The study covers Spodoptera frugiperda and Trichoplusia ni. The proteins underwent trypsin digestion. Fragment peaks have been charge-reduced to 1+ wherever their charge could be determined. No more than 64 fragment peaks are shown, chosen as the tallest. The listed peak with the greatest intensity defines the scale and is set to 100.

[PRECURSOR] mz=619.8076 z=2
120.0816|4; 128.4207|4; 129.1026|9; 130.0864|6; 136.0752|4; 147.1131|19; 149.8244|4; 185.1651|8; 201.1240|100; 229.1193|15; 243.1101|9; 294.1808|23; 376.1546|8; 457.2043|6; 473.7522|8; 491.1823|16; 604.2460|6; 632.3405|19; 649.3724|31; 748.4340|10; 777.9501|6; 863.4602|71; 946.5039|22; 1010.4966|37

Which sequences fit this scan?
{"DIM(ox)DVNQIFK": "firm, 99%"}

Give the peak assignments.
201.1240 [a2+], 863.4602 [y7+], 1010.4966 [y8+], 649.3724 [y5+], 294.1808 [y2+], 946.5039 [y8-CH4SO+], 147.1131 [y1+], 632.3405 [y5-NH3+], 491.1823 [b4+], 229.1193 [b2+], 748.4340 [y6+], 243.1101 [NQ internal], 129.1026 [y1-H2O+], 376.1546 [b3+], 457.2043 [DVNQ internal], 130.0864 [y1-NH3+], 120.0816 [Imm-F]

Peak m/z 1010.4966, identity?
The signal at m/z 1010.4966 corresponds to y8+, namely the last 8 residues (MDVNQIFK), charge 1+.